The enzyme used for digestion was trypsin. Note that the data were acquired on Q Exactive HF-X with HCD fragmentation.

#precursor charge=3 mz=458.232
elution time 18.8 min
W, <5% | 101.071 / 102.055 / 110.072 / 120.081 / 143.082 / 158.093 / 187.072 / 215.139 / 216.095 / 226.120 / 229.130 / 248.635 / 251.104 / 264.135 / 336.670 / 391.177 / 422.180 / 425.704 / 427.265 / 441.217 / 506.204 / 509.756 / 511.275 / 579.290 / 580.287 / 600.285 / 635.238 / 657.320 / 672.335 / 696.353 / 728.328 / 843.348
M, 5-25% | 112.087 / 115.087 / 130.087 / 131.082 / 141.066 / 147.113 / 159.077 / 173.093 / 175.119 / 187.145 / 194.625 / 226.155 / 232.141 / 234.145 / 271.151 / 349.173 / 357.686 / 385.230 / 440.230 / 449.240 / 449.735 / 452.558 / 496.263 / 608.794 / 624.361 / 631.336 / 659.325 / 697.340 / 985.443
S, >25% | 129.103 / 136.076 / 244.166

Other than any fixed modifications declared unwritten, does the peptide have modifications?
No reportable modification.

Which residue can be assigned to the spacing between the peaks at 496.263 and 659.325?
It works out to 163.062, which fits tyrosine (Y) (residue mass 163.063).

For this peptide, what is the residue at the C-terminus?
R, that is, arginine.

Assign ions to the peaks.
101.071 [imm. Q], 112.087 [imm. R-17], 136.076 [imm. Y], 158.093 [y1-17], 175.119 [y1], 194.625 [y3^2], 248.635 [b5^2], 271.151 [b3], 349.173 [y6-17^2], 357.686 [y6^2], 452.558 [precursor-17^3], 496.263 [b5], 580.287 [y10^2], 600.285 [y5-17], 608.794 [y11^2], 631.336 [a6], 659.325 [b6], 696.353 [y6-18], 697.340 [y6-17], 985.443 [b9]

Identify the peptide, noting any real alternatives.
RGGPQYPNDGRR
Match probability: 99%

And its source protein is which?
RNA helicase (Esi_0186_0022, D8LH21), residues 274 to 285.

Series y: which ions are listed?
y1, y3, y6, y10 and y11.

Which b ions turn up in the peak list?
b3, b5, b6 and b9.

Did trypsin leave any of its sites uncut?
2 (after R1 and R11).